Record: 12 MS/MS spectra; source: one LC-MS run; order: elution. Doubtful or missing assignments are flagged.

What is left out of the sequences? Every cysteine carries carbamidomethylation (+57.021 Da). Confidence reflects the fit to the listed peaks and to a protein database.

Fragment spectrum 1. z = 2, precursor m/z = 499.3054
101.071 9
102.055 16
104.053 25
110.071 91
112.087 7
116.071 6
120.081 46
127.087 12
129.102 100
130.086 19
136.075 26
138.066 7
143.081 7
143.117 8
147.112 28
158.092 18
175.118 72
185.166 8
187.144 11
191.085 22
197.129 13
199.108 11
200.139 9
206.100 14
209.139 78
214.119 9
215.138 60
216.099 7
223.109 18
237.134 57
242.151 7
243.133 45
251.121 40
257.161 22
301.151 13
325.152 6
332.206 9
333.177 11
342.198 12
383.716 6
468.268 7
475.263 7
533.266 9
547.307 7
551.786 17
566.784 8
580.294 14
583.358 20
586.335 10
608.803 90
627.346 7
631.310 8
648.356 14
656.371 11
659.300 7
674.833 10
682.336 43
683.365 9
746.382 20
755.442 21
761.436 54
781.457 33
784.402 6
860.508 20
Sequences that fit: unidentified
Precursor neutral mass: 996.596 Da

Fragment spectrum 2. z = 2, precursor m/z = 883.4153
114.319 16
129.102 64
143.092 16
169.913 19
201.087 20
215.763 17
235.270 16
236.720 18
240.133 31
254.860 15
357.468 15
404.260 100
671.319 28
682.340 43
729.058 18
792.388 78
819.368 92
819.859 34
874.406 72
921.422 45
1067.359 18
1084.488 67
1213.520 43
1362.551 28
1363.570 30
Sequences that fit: {"[Gln->pyro-Glu]-QLAEKEYEGSEDTRK": 0.90}
PTMs: cyclisation to pyroglutamate on the N-terminus
Mass error: -0.3 ppm
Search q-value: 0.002
Precursor neutral mass: 1764.816 Da
Identified fragments: 404.260 [y_3], 792.388 [y_7], 921.422 [y_8], 1084.488 [y_9], 1213.520 [y_10], 671.319 [y_11 2+], 682.340 [b_6], 1362.551 [b_12], 129.102 [y_1-H2O], 874.406 [prec-H2O 2+], 201.087 [int(AE)]

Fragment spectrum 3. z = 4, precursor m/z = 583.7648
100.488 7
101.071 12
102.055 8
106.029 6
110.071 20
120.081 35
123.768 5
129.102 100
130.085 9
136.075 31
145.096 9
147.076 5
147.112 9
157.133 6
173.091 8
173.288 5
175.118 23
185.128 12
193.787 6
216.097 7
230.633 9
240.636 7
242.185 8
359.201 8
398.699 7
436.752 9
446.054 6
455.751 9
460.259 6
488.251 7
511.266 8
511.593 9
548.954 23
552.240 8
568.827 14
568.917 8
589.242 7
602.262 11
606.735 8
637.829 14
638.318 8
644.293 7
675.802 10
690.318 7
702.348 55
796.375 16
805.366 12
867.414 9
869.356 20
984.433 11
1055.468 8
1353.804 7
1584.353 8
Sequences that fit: {"KSEEDGKEYHFISTEEM[Oxidation]TR": 0.90}
PTMs: oxidation on M17
Mass error: -1.0 ppm
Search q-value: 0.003
Precursor neutral mass: 2331.030 Da
Identified fragments: 175.118 [y_1], 552.240 [y_4], 869.356 [y_7], 173.091 [b_3 2+], 589.242 [b_5], 602.262 [b_10 2+], 675.802 [b_11 2+], 359.201 [y_3-CH4SO], 805.366 [y_7-CH4SO], 102.055 [imm. E], 110.071 [imm. H], 120.081 [imm. F], 136.075 [imm. Y]

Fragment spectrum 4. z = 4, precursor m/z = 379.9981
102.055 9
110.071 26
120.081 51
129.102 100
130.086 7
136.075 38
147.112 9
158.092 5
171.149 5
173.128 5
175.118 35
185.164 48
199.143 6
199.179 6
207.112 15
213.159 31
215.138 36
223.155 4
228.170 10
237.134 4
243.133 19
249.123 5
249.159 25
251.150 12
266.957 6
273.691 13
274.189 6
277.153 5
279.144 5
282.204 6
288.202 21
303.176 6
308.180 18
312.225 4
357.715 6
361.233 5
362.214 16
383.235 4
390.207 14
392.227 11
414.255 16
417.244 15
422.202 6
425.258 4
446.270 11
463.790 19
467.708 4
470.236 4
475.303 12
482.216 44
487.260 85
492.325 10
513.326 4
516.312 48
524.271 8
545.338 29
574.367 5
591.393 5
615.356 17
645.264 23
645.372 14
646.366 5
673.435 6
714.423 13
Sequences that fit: {"KIHLVVLVKPSGAR": 0.99}
PTMs: none
Mass error: +1.3 ppm
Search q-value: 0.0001
Precursor neutral mass: 1515.963 Da
Identified fragments: 175.118 [y_1], 303.176 [y_3], 390.207 [y_4], 487.260 [y_5], 615.356 [y_6], 308.180 [y_6 2+], 714.423 [y_7], 357.715 [y_7 2+], 414.255 [y_8 2+], 463.790 [y_9 2+], 513.326 [y_10 2+], 492.325 [b_4], 591.393 [b_5], 158.092 [y_1-NH3], 470.236 [y_5-NH3], 361.233 [b_3-H2O], 362.214 [b_3-NH3], 475.303 [b_4-NH3], 574.367 [b_5-NH3], 673.435 [b_6-NH3], 312.225 [int(LVV)], 110.071 [imm. H]

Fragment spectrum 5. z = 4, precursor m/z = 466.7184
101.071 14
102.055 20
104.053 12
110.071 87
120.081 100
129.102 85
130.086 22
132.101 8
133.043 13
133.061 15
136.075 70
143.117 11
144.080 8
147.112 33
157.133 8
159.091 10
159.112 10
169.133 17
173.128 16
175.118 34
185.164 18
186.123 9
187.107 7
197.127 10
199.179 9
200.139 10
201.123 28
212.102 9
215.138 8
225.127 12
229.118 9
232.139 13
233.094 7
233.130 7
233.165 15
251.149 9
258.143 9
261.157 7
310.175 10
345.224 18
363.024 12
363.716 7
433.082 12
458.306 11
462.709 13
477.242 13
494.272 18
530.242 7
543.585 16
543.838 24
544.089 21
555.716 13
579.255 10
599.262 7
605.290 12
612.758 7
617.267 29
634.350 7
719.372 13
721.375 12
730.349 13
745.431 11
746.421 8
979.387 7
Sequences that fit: {"KDLHFLMECNHEYK": 0.90}
PTMs: only the fixed ones
Mass error: +0.1 ppm
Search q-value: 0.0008
Precursor neutral mass: 1862.844 Da
Identified fragments: 147.112 [y_1], 310.175 [y_2], 979.387 [y_7], 555.716 [y_8 2+], 579.255 [y_13 3+], 494.272 [b_4], 129.102 [y_1-H2O], 130.086 [y_1-NH3], 477.242 [b_4-NH3], 102.055 [imm. E], 104.053 [imm. M], 110.071 [imm. H], 120.081 [imm. F], 133.043 [imm. C(cam)], 136.075 [imm. Y]

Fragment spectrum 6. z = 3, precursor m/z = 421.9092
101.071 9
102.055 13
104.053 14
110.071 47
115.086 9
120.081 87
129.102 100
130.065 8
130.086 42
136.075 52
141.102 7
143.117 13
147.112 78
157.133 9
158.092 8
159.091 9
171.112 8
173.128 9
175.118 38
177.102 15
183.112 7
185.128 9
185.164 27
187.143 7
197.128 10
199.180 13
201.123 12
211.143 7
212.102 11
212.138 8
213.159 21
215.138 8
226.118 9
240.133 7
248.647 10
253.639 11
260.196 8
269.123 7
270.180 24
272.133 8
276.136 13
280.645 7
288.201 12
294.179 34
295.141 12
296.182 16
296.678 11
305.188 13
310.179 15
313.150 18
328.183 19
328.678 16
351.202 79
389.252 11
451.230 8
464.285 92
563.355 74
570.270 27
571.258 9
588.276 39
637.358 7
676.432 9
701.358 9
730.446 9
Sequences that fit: {"M[Oxidation]KPNTLVLGFK": 0.99}
PTMs: oxidation on M1
Mass error: +0.1 ppm
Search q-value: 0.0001
Precursor neutral mass: 1262.706 Da
Identified fragments: 147.112 [y_1], 294.179 [y_2], 351.202 [y_3], 464.285 [y_4], 563.355 [y_5], 676.432 [y_6], 389.252 [y_7 2+], 276.136 [b_2], 588.276 [b_5], 701.358 [b_6], 129.102 [y_1-H2O], 130.086 [y_1-NH3], 212.138 [b_2-CH4SO], 570.270 [b_5-H2O], 571.258 [b_5-NH3], 143.117 [int(LG-CO)], 171.112 [int(LG)], 185.164 [int(LV-CO)], 187.143 [int(TL-CO)], 197.128 [int(TL-H2O)], 212.102 [int(PN)], 213.159 [int(LV)], 215.138 [int(TL)], 270.180 [int(VLG)], 295.141 [int(PNT-H2O)], 313.150 [int(PNT)], 104.053 [imm. M], 120.081 [imm. F]

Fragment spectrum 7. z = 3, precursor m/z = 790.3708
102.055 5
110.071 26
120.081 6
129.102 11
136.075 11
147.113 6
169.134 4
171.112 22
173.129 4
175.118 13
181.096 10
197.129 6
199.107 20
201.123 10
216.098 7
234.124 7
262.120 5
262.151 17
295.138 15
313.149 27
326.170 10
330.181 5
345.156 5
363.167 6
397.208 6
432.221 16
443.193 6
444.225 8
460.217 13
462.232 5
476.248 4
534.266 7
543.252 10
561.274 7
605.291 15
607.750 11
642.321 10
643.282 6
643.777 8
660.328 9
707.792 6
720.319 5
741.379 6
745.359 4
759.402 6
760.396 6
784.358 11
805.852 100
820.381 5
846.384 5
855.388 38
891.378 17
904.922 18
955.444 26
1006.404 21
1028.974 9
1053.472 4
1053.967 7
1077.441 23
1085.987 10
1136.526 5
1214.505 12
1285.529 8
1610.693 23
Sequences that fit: {"PTNFTVVPVEAHADGGGDETAER": 0.99}
PTMs: none
Mass error: -1.1 ppm
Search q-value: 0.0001
Precursor neutral mass: 2368.091 Da
Identified fragments: 175.118 [y_1], 476.248 [y_4], 605.291 [y_5], 720.319 [y_6], 891.378 [y_9], 1006.404 [y_10], 1077.441 [y_11], 1214.505 [y_12], 607.750 [y_12 2+], 1285.529 [y_13], 707.792 [y_14 2+], 1610.693 [y_16], 805.852 [y_16 2+], 855.388 [y_17 2+], 904.922 [y_18 2+], 955.444 [y_19 2+], 1028.974 [y_20 2+], 1085.987 [y_21 2+], 1136.526 [y_22 2+], 199.107 [b_2], 313.149 [b_3], 460.217 [b_4], 660.328 [b_6], 759.402 [b_7], 846.384 [y_17-H2O 2+], 181.096 [b_2-H2O], 295.138 [b_3-H2O], 443.193 [b_4-NH3], 543.252 [b_5-H2O], 642.321 [b_6-H2O], 171.112 [a_2], 432.221 [a_4], 784.358 [prec-H2O 3+], 169.134 [int(VP-CO)], 173.129 [int(TV-CO)], 197.129 [int(VP)], 201.123 [int(TV)], 216.098 [int(TN)], 234.124 [int(NF-CO)], 262.120 [int(NF)], 326.170 [int(PVE)], 345.156 [int(TNF-H2O)], 363.167 [int(TNF)], 397.208 [int(PVEA)], 462.232 [int(NFTV)], 534.266 [int(PVEAH)], 102.055 [imm. E], 110.071 [imm. H], 120.081 [imm. F]

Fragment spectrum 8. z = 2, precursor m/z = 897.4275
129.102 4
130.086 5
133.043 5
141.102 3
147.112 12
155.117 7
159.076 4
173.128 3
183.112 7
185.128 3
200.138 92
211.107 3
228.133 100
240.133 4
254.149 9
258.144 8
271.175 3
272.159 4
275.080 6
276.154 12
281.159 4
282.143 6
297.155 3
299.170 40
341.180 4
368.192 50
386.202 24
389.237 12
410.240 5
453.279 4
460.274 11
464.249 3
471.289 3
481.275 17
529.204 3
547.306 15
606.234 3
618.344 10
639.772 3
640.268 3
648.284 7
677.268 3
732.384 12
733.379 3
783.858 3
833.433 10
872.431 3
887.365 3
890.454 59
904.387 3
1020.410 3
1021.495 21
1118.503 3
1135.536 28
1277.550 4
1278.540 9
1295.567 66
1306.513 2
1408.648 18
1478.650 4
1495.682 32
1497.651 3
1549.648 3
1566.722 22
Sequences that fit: {"NIASICNMGTNASALEK": 0.99}
PTMs: only the fixed ones
Mass error: -2.4 ppm
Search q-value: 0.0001
Precursor neutral mass: 1792.840 Da
Identified fragments: 147.112 [y_1], 276.154 [y_2], 389.237 [y_3], 460.274 [y_4], 547.306 [y_5], 618.344 [y_6], 732.384 [y_7], 833.433 [y_8], 890.454 [y_9], 1021.495 [y_10], 1135.536 [y_11], 1295.567 [y_12], 648.284 [y_12 2+], 1408.648 [y_13], 1495.682 [y_14], 1566.722 [y_15], 783.858 [y_15 2+], 228.133 [b_2], 299.170 [b_3], 386.202 [b_4], 129.102 [y_1-H2O], 130.086 [y_1-NH3], 258.144 [y_2-H2O], 1118.503 [y_11-NH3], 1277.550 [y_12-H2O], 1278.540 [y_12-NH3], 639.772 [y_12-NH3 2+], 1478.650 [y_14-NH3], 211.107 [b_2-NH3], 281.159 [b_3-H2O], 282.143 [b_3-NH3], 368.192 [b_4-H2O], 481.275 [b_5-H2O], 887.365 [b_8-NH3], 200.138 [a_2], 271.175 [a_3], 159.076 [int(AS)], 185.128 [int(IA)], 254.149 [int(IAS-H2O)], 272.159 [int(IAS)], 275.080 [int(CN)], 133.043 [imm. C(cam)], 640.268 [y_12-NH3 2+ isotope]

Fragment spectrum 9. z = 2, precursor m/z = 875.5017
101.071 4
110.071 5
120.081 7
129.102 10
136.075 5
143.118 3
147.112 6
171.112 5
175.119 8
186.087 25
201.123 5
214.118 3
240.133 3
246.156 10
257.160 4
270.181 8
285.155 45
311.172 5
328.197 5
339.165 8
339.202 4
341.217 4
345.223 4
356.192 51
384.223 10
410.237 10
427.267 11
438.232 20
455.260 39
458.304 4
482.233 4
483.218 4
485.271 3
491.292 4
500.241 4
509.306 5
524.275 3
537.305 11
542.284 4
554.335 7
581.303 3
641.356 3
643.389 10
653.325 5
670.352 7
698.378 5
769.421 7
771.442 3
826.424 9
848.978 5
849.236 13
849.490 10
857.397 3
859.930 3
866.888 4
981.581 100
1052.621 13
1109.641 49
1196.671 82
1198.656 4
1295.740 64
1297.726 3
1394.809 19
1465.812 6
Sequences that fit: {"ANVAVVSGAPLQGQLVAR": 0.90}
PTMs: none
Mass error: -0.5 ppm
Precursor neutral mass: 1748.989 Da
Identified fragments: 175.119 [y_1], 246.156 [y_2], 345.223 [y_3], 458.304 [y_4], 643.389 [y_6], 771.442 [y_7], 981.581 [y_9], 491.292 [y_9 2+], 1052.621 [y_10], 1109.641 [y_11], 1196.671 [y_12], 1295.740 [y_13], 1394.809 [y_14], 186.087 [b_2], 285.155 [b_3], 356.192 [b_4], 455.260 [b_5], 641.356 [b_7], 698.378 [b_8], 769.421 [b_9], 328.197 [y_3-NH3], 339.165 [b_4-NH3], 438.232 [b_5-NH3], 537.305 [b_6-NH3], 257.160 [a_3], 427.267 [a_5], 143.118 [int(VA-CO)], 171.112 [int(VA)], 214.118 [int(NV)], 270.181 [int(VAV)], 339.202 [int(PLQ)], 341.217 [int(QLV)], 384.223 [int(NVAV)], 410.237 [int(APLQ)], 101.071 [imm. Q]

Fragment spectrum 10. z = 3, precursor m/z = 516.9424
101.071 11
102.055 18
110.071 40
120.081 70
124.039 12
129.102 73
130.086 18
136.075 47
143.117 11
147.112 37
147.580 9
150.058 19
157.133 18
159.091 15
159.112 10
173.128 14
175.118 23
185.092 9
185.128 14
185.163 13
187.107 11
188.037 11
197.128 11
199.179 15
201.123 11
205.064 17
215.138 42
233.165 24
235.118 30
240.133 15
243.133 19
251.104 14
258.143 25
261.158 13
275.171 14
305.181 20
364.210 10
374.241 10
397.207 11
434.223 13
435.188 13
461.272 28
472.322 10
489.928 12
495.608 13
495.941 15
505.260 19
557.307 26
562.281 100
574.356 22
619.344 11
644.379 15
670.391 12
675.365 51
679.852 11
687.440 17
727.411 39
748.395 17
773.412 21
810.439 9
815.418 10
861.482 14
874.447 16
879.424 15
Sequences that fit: {"KEWLLGM[Oxidation]LGAESAK": 0.99}
PTMs: oxidation on M7
Mass error: +2.3 ppm
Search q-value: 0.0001
Precursor neutral mass: 1547.805 Da
Identified fragments: 147.112 [y_1], 305.181 [y_3], 434.223 [y_4], 505.260 [y_5], 562.281 [y_6], 675.365 [y_7], 879.424 [y_9], 258.143 [b_2], 557.307 [b_4], 670.391 [b_5], 727.411 [b_6], 364.210 [b_6 2+], 874.447 [b_7], 129.102 [y_1-H2O], 130.086 [y_1-NH3], 201.123 [y_2-NH3], 815.418 [y_9-CH4SO], 240.133 [b_2-H2O], 495.608 [prec-CH4SO 3+], 102.055 [imm. E], 159.091 [imm. W], 495.941 [prec-CH4SO 3+ isotope]

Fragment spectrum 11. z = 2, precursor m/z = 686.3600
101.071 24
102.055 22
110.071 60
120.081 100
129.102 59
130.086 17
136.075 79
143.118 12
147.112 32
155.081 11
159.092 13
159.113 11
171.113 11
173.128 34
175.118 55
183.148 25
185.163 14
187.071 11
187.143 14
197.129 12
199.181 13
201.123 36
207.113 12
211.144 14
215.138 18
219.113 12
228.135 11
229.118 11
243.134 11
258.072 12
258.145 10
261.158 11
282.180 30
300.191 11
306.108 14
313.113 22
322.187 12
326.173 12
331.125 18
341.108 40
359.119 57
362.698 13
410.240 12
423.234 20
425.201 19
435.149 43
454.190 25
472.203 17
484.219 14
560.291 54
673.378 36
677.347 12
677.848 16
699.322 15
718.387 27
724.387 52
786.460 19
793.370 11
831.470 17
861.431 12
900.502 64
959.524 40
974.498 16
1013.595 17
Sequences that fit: {"KHFFINICHR": 0.75}
Precursor neutral mass: 1370.705 Da
Identified fragments: 175.118 [y_1], 472.203 [y_3], 699.322 [y_5], 560.291 [b_4], 673.378 [b_5], 900.502 [b_7], 454.190 [y_3-H2O], 677.347 [prec-H2O 2+], 677.848 [prec-NH3 2+], 110.071 [imm. H], 120.081 [imm. F]

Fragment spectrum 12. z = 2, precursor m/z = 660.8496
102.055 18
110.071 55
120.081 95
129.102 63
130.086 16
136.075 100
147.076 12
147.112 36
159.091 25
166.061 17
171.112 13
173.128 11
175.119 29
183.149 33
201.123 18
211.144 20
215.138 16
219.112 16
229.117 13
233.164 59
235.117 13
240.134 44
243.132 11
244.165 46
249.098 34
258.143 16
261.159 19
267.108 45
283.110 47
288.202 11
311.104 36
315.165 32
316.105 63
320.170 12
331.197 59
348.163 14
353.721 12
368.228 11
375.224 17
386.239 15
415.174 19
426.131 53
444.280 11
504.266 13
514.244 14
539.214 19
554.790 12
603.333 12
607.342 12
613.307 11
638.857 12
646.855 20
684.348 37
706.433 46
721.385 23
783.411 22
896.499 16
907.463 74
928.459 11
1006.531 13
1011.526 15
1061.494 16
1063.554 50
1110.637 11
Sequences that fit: {"GSIGVWNYISPK": 0.99}
PTMs: none
Mass error: -2.1 ppm
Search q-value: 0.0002
Precursor neutral mass: 1319.685 Da
Identified fragments: 147.112 [y_1], 244.165 [y_2], 331.197 [y_3], 444.280 [y_4], 607.342 [y_5], 721.385 [y_6], 907.463 [y_7], 1006.531 [y_8], 1063.554 [y_9], 258.143 [b_3], 315.165 [b_4], 129.102 [y_1-H2O], 130.086 [y_1-NH3], 240.134 [b_3-H2O], 136.075 [imm. Y], 159.091 [imm. W]

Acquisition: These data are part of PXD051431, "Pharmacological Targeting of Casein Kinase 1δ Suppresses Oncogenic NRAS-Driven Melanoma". The sample derives from Homo sapiens. Sample details: material: cells; treatment: bait: FLAG-S-USP46; extract: tandem affinity purification (anti-FLAG then S-protein). The digestion used trypsin. Acquired on Q Exactive with HCD.